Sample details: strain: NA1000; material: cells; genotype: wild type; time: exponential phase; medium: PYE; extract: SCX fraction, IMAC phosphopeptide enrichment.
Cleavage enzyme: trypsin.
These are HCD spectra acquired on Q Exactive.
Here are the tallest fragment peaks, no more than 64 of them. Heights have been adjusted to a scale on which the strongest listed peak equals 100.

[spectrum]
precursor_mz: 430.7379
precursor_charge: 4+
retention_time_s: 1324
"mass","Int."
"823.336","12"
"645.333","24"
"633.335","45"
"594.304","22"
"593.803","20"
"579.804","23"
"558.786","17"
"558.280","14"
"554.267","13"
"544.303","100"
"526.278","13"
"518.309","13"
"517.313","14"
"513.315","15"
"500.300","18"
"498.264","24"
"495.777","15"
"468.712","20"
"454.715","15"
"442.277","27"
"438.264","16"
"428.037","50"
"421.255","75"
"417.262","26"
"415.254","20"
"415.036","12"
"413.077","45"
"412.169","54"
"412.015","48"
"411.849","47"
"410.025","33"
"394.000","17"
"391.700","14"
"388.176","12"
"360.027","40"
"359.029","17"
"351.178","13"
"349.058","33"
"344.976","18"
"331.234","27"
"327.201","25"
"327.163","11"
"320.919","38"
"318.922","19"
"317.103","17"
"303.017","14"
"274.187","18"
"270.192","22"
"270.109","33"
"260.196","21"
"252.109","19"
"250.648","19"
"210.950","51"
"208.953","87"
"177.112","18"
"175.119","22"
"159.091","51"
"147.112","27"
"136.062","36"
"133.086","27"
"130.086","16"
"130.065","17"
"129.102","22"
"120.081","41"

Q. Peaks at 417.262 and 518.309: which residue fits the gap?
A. Measured gap 101.047 versus residue mass 101.048: a match to threonine (T).

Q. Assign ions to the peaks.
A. imm(F) at 120.08, y1 at 175.12, b2 at 270.19, y2 at 274.19, b3 at 417.26, y3 at 421.26, y7^2 at 438.26, y8^2 at 495.78, b4-H2O at 500.30, y4-NH3 at 517.31, b4 at 518.31, y9^2 at 544.30, int PDRNA at 554.27, b9^2 at 558.28, b9^2 M+1 at 558.79, b10^2 at 593.80, b10^2 M+1 at 594.30, b5 at 633.34

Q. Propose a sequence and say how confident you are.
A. {"RIFTDPDRNALFVR": 0.99}